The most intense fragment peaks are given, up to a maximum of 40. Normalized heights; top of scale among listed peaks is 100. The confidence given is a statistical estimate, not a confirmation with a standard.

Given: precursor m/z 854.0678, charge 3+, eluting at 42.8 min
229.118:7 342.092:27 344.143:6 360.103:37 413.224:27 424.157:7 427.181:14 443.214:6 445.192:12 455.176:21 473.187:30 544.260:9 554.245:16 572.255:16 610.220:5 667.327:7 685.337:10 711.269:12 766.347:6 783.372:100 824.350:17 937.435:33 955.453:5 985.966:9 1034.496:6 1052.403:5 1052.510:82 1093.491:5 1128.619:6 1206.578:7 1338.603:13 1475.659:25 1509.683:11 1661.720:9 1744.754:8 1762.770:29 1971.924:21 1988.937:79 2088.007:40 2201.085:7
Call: EDDLVIITADHGNDPTAPGTDHTR (0.99)
PTMs: none | Molecular formula: C106H166N32O42 | Calculated monoisotopic mass: 2559.1837 Da | Matched intensity: 85% | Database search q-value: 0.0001 | Protein: Phosphopentomutase (deoB, P63925) | Protein positions: 318-341 | Organism: Staphylococcus aureus
Fragment annotation:
y3+	413.22
y7+	783.37
y9+	955.45
y10+	1052.51
y13+	1338.60
y14+	1475.66
y16+	1661.72
y17+	1762.77
y19+	1988.94
y20+	2088.01
y21+	2201.09
b3+	360.10
b4+	473.19
b5+	572.26
b6+	685.34
y7-NH3+	766.35
y10-H2O+	1034.50
y17-H2O+	1744.75
y19-NH3+	1971.92
y19-H2O++	985.97
b3-H2O+	342.09
b4-H2O+	455.18
b5-H2O+	554.25
b6-H2O+	667.33
a4+	445.19
a5+	544.26
int(DL)	229.12
int(DDL)	344.14
int(DHGN)	424.16
int(DDLV)	443.21

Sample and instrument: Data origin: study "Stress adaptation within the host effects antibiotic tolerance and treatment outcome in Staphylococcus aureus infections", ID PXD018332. Biological source: Staphylococcus aureus. Experimental condition: extract: insoluble protein fraction, trypsin digest. Digested with trypsin. Measurements were performed with Q Exactive as the instrument.